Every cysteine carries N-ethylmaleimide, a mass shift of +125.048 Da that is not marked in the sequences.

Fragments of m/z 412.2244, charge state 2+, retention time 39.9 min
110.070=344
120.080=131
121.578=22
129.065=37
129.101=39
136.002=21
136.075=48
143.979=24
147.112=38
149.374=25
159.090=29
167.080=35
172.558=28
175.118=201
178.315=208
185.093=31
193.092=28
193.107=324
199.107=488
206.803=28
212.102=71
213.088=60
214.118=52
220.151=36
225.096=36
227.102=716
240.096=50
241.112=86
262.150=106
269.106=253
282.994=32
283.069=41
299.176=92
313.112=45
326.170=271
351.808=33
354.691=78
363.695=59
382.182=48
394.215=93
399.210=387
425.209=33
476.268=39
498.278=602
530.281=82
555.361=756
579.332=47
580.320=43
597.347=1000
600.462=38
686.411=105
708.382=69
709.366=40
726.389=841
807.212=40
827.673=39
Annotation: 175.12 is y1+ +R | 262.15 is y2+ +S | 399.21 is y3+ +H | 498.28 is y4+ +V | 597.35 is y5+ +V | 299.18 is y5++ | 726.39 is y6+ +E | 363.70 is y6++ | 227.10 is b2+ +PE | 326.17 is b3+ +V | 382.18 is y3-NH3+ | 579.33 is y5-H2O+ | 580.32 is y5-NH3+ | 708.38 is y6-H2O+ | 709.37 is y6-NH3+ | 354.69 is y6-H2O++ | 199.11 is a2+ | 225.10 is HS internal | 110.07 is immonium H
Putative peptide: PEVVHSR 0.99
Molecular formula: C35H58N12O11
Theoretical neutral mass: 822.4348 Da
Matched intensity: 64%
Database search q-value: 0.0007

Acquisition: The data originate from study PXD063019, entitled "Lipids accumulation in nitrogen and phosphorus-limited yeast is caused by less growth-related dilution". Organisms in this study: Yarrowia lipolytica and Rhodotorula toruloides. Sample conditions: strain: IFO0880; material: cells; method: label-free data-dependent acquisition, Orbitrap Fusion Lumos. Protease: trypsin. Frag. method: HCD.